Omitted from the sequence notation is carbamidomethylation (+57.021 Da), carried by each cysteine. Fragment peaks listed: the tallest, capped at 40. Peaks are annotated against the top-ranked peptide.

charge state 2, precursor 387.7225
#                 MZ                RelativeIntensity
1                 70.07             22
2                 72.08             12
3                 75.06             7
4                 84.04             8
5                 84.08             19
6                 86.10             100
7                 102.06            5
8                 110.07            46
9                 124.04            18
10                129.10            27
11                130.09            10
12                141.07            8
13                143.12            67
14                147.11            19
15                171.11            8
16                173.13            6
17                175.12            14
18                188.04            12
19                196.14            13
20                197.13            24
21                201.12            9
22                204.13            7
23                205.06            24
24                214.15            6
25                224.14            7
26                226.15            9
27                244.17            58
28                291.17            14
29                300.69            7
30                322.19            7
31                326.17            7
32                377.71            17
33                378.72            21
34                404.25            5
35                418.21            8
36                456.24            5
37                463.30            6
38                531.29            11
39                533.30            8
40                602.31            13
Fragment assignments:
- imm L/I, 86.10
- y1-H2O, 129.10
- parent-H2O++, 378.72
- imm K-NH3, 84.08
- y1, 147.11
- y3, 291.17
- y1-NH3, 130.09
- y5, 533.30
- imm E-H2O, 84.04
- y2, 204.13
- b2-H2O, 224.14
- a2, 214.15
- y4, 404.25
- imm E, 102.06
Proposed sequence: QLEISGK
Certainty: secure
Close rivals: none found
Calculated mass: 773.4283 Da
Error: +2.7 ppm
Explained intensity: 37%
Bond coverage: 5 of 6
Observed mass: 773.430 Da
Stretches of unproven order: Q1-L2

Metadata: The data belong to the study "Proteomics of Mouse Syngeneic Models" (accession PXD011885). Derived from Mus musculus. The sample: strain: MC38; tumor type: colorectal cancer; extract: membrane-enriched fraction. Proteolysis was carried out with trypsin. Acquisition details: instrument Q Exactive, fragmentation HCD.